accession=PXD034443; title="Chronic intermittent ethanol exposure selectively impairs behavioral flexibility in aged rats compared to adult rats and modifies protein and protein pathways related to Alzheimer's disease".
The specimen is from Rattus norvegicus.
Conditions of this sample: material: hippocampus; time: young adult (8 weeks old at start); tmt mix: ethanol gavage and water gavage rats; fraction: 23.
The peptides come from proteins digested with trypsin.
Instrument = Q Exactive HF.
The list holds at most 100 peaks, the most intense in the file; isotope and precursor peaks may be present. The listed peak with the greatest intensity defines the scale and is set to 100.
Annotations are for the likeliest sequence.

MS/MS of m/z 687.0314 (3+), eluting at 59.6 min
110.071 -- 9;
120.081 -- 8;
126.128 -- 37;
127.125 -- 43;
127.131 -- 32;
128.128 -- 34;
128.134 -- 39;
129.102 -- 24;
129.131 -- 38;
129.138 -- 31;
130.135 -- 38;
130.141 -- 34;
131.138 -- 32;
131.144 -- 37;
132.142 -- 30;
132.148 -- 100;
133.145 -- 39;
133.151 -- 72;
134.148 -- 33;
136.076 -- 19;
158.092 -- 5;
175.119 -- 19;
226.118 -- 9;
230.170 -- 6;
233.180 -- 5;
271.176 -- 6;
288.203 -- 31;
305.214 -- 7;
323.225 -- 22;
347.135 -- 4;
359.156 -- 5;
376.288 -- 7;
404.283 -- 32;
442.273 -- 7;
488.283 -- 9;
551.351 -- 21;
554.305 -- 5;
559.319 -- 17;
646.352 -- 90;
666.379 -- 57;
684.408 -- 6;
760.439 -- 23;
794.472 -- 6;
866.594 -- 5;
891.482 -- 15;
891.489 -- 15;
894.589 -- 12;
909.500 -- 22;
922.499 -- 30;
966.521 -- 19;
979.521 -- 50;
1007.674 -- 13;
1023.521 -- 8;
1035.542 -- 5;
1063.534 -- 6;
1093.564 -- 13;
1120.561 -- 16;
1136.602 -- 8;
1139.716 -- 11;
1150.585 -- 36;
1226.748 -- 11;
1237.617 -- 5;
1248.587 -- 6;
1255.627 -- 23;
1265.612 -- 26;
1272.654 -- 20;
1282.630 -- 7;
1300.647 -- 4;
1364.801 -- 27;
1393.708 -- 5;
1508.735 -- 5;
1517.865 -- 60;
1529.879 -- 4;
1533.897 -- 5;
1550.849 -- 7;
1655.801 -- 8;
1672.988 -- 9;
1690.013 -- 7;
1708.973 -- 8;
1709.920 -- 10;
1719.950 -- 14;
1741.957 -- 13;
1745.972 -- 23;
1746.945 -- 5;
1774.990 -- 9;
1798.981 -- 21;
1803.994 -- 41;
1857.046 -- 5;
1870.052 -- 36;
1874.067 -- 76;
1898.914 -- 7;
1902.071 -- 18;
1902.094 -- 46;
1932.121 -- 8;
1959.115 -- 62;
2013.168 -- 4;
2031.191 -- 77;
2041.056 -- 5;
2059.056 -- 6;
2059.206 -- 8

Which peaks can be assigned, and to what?
175.119 is y1; 288.203 is y2; 488.283 is y4; 559.319 is y5; 646.352 is y6; 922.499 is y8; 979.521 is y9; 1093.564 is y10; 1150.585 is y11; 1265.612 is y12; 794.472 is b4; 909.500 is b5; 966.521 is b6; 1300.647 is b9; 158.092 is y1-NH3; 271.176 is y2-NH3; 1248.587 is y12-NH3; 891.489 is b5-H2O; 1063.534 is b7-NH3; 1120.561 is b8-NH3; 1282.630 is b9-H2O; 1272.654 is a9; 359.156 is int SAAE; 120.081 is imm. F; 136.076 is imm. Y; 305.214 is cleaved tag; 126.128 is reporter; 127.125 is reporter; 127.131 is reporter; 128.128 is reporter; 128.134 is reporter; 129.131 is reporter; 129.138 is reporter; 130.135 is reporter; 130.141 is reporter; 131.138 is reporter; 131.144 is reporter; 132.142 is reporter; 132.148 is reporter; 133.145 is reporter; 133.151 is reporter; 134.148 is reporter

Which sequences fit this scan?
VFDK[+304.2071]DGNGYISAAELR - 0.99